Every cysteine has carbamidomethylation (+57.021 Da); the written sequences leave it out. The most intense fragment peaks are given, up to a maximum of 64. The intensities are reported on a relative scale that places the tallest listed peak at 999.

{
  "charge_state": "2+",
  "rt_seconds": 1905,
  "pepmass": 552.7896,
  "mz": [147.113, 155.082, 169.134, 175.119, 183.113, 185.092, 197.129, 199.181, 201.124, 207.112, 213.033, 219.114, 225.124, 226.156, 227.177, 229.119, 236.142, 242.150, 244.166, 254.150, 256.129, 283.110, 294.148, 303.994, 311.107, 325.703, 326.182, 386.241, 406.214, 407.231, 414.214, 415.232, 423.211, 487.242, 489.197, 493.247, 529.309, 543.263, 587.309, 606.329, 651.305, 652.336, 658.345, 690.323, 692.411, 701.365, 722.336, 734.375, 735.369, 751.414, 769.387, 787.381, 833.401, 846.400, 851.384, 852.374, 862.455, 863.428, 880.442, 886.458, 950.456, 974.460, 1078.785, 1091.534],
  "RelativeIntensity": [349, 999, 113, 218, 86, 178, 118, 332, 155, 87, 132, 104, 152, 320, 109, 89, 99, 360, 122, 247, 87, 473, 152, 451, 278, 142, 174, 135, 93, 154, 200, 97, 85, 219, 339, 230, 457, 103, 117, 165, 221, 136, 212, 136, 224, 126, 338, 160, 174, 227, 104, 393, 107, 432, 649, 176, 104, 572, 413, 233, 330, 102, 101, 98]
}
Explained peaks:
147.11 y1 +K
406.21 y3 +CV
493.25 y4 +S
606.33 y5 +L
735.37 y6 +E
863.43 y7 +Q
242.15 b2 +LQ
846.40 y7-NH3
423.21 y7-H2O 2+
974.46 y8-NH3
487.24 y8-H2O 2+
225.12 b2-NH3
Call: LQQELSCVK
Probability correct: 0.99
Molecular formula: C46H81N13O16S; Monoisotopic mass: 1103.5645 Da; Intensity explained: 21%; Bonds covered: 6 of 8; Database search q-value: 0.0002; Taxon: Bos taurus
Likely co-fragmented peptide: GPVEADELM[Oxidation]K [z=2] - b2 155.08, b3 254.15, y2 294.15, y3 407.23, y5 651.31, y6 722.34, y7 851.38

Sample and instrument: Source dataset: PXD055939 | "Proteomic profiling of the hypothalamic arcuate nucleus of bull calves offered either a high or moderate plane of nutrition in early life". Sample source (organism): Bos taurus. The protease here was trypsin. Peptides were fragmented with HCD and the spectra were recorded on Q Exactive HF.